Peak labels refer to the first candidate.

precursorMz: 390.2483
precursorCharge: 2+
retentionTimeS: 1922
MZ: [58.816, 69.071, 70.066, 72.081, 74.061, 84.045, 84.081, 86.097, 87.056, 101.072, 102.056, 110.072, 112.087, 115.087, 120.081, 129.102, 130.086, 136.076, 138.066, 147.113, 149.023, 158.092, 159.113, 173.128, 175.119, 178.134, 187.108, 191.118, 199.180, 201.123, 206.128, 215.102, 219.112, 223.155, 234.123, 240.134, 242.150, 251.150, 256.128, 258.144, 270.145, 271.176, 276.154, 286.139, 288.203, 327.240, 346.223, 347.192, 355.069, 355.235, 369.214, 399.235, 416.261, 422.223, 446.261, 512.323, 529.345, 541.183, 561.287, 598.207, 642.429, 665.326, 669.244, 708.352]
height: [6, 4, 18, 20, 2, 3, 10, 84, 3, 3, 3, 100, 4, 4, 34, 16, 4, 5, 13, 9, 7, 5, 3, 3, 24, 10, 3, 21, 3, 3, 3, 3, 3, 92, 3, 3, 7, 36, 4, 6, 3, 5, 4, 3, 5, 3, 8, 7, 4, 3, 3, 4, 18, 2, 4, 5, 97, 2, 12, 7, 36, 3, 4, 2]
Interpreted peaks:
86.097 → imm L/I
110.072 → imm H
112.087 → imm R-NH3
158.092 → y1-NH3
175.119 → y1
223.155 → a2
242.150 → int IGA
251.150 → b2
271.176 → y2-NH3
288.203 → y2
346.223 → b3-H2O
355.235 → int IIGA
399.235 → y4-NH3
416.261 → y4
512.323 → y5-NH3
529.345 → y5
642.429 → y6
Ranking:
- HIIGALR | 99%
Molecular formula: C35H62N12O8 | Intensity explained: 64% | Bonds covered: 5 of 6 | Source protein: Transmembrane protein 43 (TMEM43, Q9BTV4) | Precursor neutral mass: 778.482 Da

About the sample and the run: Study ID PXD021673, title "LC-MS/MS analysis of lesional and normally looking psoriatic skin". The sample was taken from Homo sapiens. The sample: material: healthy skin; clinical group: healthy volunteer. Protease for the digest: trypsin. Acquisition details: instrument Q Exactive, fragmentation HCD.